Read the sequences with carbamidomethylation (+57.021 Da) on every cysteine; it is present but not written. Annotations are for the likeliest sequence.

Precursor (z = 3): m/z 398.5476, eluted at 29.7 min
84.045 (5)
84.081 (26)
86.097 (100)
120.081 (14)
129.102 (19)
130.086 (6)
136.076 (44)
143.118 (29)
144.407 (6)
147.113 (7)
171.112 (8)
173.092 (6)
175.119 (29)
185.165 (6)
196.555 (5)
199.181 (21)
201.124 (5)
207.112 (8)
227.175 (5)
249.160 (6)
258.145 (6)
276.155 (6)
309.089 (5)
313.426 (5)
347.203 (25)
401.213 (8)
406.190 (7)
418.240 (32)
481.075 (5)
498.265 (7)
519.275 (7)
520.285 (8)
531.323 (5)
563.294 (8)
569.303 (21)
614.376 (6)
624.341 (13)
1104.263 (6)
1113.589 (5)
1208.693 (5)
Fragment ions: {"175.12": "y1 +R", "347.20": "y3 +TA", "418.24": "y4 +A", "531.32": "y5 +L", "401.21": "y4-17", "120.08": "b2-18^2", "84.05": "immonium Q-17", "84.08": "immonium K-17", "86.10": "immonium L/I"}
Candidate sequences:
1. KQGFDSLATAR: 0.90
Monoisotopic mass: 1192.6200 Da | Backbone bonds with an ion: 4 of 10 | Taxon: Sparus aurata | Order taken from the database: K1-S6, T9-A10

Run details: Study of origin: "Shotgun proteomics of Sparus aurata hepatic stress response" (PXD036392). Sample origin: Sparus aurata. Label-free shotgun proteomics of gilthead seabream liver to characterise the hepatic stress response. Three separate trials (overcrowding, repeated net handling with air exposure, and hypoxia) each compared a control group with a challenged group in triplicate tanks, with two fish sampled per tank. Enzyme used for proteolysis: trypsin. The peptides were measured on Q Exactive.